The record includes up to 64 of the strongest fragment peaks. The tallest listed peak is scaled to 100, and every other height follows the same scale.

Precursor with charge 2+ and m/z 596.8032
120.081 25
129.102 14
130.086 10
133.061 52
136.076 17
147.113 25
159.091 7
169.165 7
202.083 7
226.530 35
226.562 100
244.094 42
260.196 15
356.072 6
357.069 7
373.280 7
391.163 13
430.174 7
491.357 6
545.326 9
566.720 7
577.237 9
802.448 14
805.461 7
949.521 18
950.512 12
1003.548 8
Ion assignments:
m/z 120.08: Imm-F
m/z 129.10: y1-18
m/z 130.09: y1-17
m/z 147.11: y1
m/z 159.09: Imm-W
m/z 244.09: b2
m/z 260.20: y2
m/z 373.28: y3
m/z 391.16: b3
m/z 430.17: internal DQW
m/z 802.45: y6
m/z 949.52: y7
Assignment: DQFDQWILK
Match probability: 99%
Alternative assignments: none close
Mods: none
Monoisotopic mass: 1191.5924 Da
Mass error: -0.5 ppm
Intensity explained: 41%
Bond coverage: 5 of 8
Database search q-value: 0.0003
Protein: Uncharacterized protein (FOMPIDRAFT_161733, S8FP49)
Position in protein: 343-351
Stretches of unproven order: D1-Q2, D4-W6

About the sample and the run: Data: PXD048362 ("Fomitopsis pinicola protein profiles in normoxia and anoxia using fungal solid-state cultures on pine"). Species: Fomitopsis pinicola. Proteolysis was carried out with trypsin. The data come from Orbitrap Exploris 480.